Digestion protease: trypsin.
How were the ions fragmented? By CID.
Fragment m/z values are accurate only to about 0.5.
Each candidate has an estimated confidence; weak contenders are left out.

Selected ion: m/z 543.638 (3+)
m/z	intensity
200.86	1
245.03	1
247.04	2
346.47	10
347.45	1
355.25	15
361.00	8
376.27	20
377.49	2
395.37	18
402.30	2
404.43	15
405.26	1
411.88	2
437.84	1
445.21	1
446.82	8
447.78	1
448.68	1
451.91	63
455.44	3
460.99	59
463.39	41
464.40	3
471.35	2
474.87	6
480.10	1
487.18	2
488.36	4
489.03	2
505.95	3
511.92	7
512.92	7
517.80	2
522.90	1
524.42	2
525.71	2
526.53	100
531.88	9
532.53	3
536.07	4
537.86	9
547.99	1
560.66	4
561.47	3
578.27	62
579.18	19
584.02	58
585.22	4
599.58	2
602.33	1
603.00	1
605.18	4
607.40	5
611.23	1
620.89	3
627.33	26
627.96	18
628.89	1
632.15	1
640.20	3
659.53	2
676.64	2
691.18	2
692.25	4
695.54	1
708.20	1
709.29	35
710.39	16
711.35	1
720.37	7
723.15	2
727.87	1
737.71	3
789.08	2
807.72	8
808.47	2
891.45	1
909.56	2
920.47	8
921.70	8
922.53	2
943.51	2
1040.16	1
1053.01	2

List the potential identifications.
HRLEAISIMDSK(+229.16), confident

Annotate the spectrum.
{"355.25": "y4++", "376.27": "y1", "395.37": "b7-H2O++", "404.43": "b7++", "451.91": "b8-H2O++", "455.44": "y6++", "460.99": "b8++", "463.39": "y2", "464.40": "y2 13C", "511.92": "y7++", "526.53": "b9++", "537.86": "precursor-H2O+++", "578.27": "y3", "579.18": "y3 13C", "584.02": "b10++", "607.40": "b5", "627.33": "b11++", "709.29": "y4", "710.39": "y4 13C", "720.37": "b6", "909.56": "y6", "920.47": "b8"}

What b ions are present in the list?
b5, b6, b7, b8, b9, b10 and b11.